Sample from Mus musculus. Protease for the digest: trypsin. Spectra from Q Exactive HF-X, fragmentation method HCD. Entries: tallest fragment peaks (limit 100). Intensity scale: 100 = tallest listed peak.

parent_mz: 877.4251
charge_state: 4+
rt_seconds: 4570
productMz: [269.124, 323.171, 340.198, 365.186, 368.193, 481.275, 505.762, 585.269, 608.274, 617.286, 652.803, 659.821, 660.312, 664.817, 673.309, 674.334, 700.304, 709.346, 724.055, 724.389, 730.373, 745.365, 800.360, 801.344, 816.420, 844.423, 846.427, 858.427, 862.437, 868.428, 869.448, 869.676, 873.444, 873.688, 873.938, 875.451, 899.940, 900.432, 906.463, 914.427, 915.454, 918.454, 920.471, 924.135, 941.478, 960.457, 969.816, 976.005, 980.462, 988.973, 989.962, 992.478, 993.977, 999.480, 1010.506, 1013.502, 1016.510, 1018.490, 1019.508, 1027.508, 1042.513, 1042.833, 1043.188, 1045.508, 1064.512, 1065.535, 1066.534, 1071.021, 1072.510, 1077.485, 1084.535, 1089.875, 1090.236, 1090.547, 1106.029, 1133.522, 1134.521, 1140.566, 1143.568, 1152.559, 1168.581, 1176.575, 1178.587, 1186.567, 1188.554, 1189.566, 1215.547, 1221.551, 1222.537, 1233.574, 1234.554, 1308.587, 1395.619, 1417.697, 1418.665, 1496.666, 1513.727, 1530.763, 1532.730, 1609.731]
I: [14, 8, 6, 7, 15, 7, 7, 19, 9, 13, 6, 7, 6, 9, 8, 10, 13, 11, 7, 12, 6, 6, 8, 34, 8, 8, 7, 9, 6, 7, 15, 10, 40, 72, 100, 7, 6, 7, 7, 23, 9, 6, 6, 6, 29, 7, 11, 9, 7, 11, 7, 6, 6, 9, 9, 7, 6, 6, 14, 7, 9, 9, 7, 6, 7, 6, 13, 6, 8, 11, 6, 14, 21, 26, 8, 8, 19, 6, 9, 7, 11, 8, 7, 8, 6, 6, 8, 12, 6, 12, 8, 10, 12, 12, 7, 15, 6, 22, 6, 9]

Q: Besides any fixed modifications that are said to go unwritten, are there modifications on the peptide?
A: Yes. On the peptide: deamidation on N29.

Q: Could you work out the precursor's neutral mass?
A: It is 3505.671 Da, since (m/z − 1.00728) × 4 gives that value.

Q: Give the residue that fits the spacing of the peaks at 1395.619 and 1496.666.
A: The separation is 101.047, consistent with threonine (T) at residue mass 101.048.

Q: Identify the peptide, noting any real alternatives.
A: SGETQAVDKTDTIAIPNGVITSSSGYITN(+0.98)GYMSK
Posterior probability: 98%

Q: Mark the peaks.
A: 269.124 (internal-PNG), 365.186 (y3), 368.193 (internal-PNGV), 481.275 (internal-PNGVI), 585.269 (y5), 608.274 (b12-H2O++), 617.286 (b12++), 664.817 (b13-H2O++), 673.309 (b7), 700.304 (y6), 709.346 (b14++), 801.344 (y7), 862.437 (b17-H2O++), 899.940 (b18++), 914.427 (y8), 980.462 (y19-NH3++), 988.973 (y19++), 999.480 (b10-H2O), 1045.508 (y20++), 1072.510 (y21-NH3++), 1077.485 (y9), 1134.521 (y10), 1140.566 (y33+++), 1143.568 (b23++), 1178.587 (b24-NH3++), 1215.547 (b12-H2O), 1221.551 (y11), 1233.574 (b12), 1308.587 (y12), 1395.619 (y13), 1417.697 (b14), 1496.666 (y14), 1513.727 (b15-NH3), 1530.763 (b15), 1609.731 (y15)

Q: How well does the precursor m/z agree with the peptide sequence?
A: Calculated m/z: 877.4265; error: -1.6 ppm.